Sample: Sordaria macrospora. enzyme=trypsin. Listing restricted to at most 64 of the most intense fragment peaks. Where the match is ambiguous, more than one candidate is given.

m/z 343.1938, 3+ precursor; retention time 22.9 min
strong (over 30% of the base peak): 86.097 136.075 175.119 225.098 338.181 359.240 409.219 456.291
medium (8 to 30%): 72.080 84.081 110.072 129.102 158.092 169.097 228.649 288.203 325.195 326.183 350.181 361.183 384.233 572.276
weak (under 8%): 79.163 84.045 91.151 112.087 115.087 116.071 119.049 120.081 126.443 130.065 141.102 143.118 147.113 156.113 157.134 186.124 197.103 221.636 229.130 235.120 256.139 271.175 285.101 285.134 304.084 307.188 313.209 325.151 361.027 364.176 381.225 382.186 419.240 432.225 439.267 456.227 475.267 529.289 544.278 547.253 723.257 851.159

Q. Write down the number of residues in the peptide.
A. It contains 9 residues.

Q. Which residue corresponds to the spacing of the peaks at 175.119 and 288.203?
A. The separation is 113.084, consistent with leucine or isoleucine (L/I) at residue mass 113.084.

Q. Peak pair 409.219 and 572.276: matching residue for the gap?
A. Gap: 163.057 | Match: tyrosine (Y) | Residue mass: 163.063

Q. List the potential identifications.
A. SHLAYPALR [secure, 99%]

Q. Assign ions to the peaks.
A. 175.12 = y1, 288.20 = y2, 359.24 = y3, 456.29 = y4, 228.65 = y4^2, 225.10 = b2, 338.18 = b3, 409.22 = b4, 572.28 = b5, 158.09 = y1-NH3, 271.18 = y2-NH3, 439.27 = y4-NH3, 197.10 = a2, 381.23 = a4, 141.10 = internal PA-CO, 169.10 = internal PA, 86.10 = imm L/I, 110.07 = imm H, 112.09 = imm R-NH3, 136.08 = imm Y

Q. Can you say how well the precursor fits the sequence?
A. Calc. m/z 343.1943, error -1.5 ppm.